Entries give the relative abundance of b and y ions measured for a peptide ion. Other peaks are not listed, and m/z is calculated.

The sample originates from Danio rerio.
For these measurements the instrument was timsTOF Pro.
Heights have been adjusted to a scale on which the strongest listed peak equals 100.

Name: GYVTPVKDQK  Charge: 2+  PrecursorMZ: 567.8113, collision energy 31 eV
#1 mz 221.0921 intensity 26 <b2>
#2 mz 275.1714 intensity 46 <y2>
#3 mz 320.1605 intensity 30 <b3>
#4 mz 390.1983 intensity 27 <y3>
#5 mz 421.2082 intensity 37 <b4>
#6 mz 518.2609 intensity 22 <b5>
#7 mz 518.2933 intensity 26 <y4>
#8 mz 617.3293 intensity 20 <b6>
#9 mz 617.3617 intensity 6 <y5>
#10 mz 714.4145 intensity 100 <y6>
#11 mz 815.4622 intensity 61 <y7>
#12 mz 860.4512 intensity 36 <b8>
#13 mz 914.5306 intensity 12 <y8>
#14 mz 988.5098 intensity 45 <b9>

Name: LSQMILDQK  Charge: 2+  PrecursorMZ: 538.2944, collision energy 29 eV
#1 mz 201.1234 intensity 12 <b2>
#2 mz 275.1714 intensity 35 <y2>
#3 mz 329.1819 intensity 58 <b3>
#4 mz 390.1983 intensity 100 <y3>
#5 mz 460.2224 intensity 54 <b4>
#6 mz 503.2824 intensity 51 <y4>
#7 mz 573.3065 intensity 24 <b5>
#8 mz 616.3665 intensity 75 <y5>
#9 mz 747.4069 intensity 84 <y6>
#10 mz 801.4175 intensity 41 <b7>
#11 mz 875.4655 intensity 39 <y7>
#12 mz 962.4976 intensity 49 <y8>

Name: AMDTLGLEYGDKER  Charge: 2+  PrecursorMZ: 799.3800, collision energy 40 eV
#1 mz 304.1616 intensity 34 <y2>
#2 mz 318.1118 intensity 41 <b3>
#3 mz 419.1595 intensity 66 <b4>
#4 mz 432.2565 intensity 65 <y3>
#5 mz 532.2436 intensity 13 <b5>
#6 mz 547.2834 intensity 34 <y4>
#7 mz 589.2650 intensity 17 <b6>
#8 mz 604.3049 intensity 52 <y5>
#9 mz 702.3491 intensity 13 <b7>
#10 mz 767.3682 intensity 82 <y6>
#11 mz 831.3917 intensity 13 <b8>
#12 mz 896.4108 intensity 87 <y7>
#13 mz 1009.4949 intensity 55 <y8>
#14 mz 1051.4764 intensity 6 <b10>
#15 mz 1066.5164 intensity 100 <y9>
#16 mz 1179.6005 intensity 12 <y10>
#17 mz 1280.6481 intensity 27 <y11>
#18 mz 1395.6750 intensity 40 <y12>

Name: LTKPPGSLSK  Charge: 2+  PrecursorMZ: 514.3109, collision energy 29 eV
#1 mz 215.1390 intensity 4 <b2>
#2 mz 343.2340 intensity 17 <b3>
#3 mz 347.2289 intensity 11 <y3>
#4 mz 434.2609 intensity 16 <y4>
#5 mz 440.2867 intensity 14 <b4>
#6 mz 491.2824 intensity 9 <y5>
#7 mz 588.3351 intensity 89 <y6>
#8 mz 681.3930 intensity 11 <b7>
#9 mz 685.3879 intensity 100 <y7>
#10 mz 794.4771 intensity 9 <b8>
#11 mz 813.4828 intensity 43 <y8>
#12 mz 881.5091 intensity 4 <b9>
#13 mz 914.5306 intensity 8 <y9>

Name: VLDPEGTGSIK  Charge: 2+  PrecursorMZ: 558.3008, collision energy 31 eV
#1 mz 213.1598 intensity 24 <b2>
#2 mz 260.1969 intensity 14 <y2>
#3 mz 328.1867 intensity 43 <b3>
#4 mz 347.2289 intensity 12 <y3>
#5 mz 404.2504 intensity 36 <y4>
#6 mz 425.2395 intensity 8 <b4>
#7 mz 505.2980 intensity 25 <y5>
#8 mz 554.2820 intensity 7 <b5>
#9 mz 562.3195 intensity 80 <y6>
#10 mz 611.3035 intensity 12 <b6>
#11 mz 691.3621 intensity 28 <y7>
#12 mz 788.4149 intensity 100 <y8>
#13 mz 856.4047 intensity 13 <b9>
#14 mz 903.4418 intensity 36 <y9>
#15 mz 969.4888 intensity 4 <b10>
#16 mz 1016.5259 intensity 13 <y10>